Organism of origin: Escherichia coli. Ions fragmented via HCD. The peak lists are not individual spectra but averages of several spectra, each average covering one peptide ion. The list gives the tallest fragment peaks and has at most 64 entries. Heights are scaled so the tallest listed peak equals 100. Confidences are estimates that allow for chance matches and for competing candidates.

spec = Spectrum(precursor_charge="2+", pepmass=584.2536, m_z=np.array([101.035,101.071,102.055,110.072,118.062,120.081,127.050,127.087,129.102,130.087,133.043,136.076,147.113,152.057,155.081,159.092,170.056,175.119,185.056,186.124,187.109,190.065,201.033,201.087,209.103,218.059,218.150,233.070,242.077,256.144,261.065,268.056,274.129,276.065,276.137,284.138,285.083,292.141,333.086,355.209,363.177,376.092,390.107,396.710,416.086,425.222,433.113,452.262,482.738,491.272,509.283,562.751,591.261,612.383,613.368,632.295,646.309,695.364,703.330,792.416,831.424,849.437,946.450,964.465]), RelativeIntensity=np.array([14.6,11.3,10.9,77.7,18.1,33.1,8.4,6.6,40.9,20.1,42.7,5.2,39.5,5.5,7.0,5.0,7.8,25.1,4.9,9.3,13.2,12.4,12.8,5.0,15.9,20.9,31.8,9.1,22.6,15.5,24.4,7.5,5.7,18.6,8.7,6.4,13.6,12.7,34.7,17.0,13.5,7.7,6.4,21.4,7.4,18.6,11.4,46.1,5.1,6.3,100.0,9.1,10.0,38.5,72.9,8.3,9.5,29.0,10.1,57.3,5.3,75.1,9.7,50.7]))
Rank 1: GC(carb)DGPWGPHAK - 0.99
Mods: carbamylation on C2
Molecular formula: C50H70N16O15S
Theoretical neutral mass: 1166.4927 Da
Bond coverage: 9 of 10
Protein match: Succinate dehydrogenase flavoprotein subunit (sdhA, P0AC41)
Residues: 302-312
Annotation: 147.11: y1+ | 218.15: y2+ | 355.21: y3+ | 452.26: y4+ | 509.28: y5+ | 695.36: y6+ | 792.42: y7+ | 396.71: y7++ | 849.44: y8+ | 425.22: y8++ | 964.47: y9+ | 482.74: y9++ | 376.09: b4+ | 129.10: y1-H2O+ | 130.09: y1-NH3+ | 946.45: y9-H2O+ | 127.09: GP-CO internal | 155.08: GP internal | 209.10: HA internal | 256.14: PW-CO internal | 284.14: PW internal | 292.14: GPH internal | 363.18: GPHA internal | 646.31: PWGPHA internal | 110.07: Imm-H | 159.09: Imm-W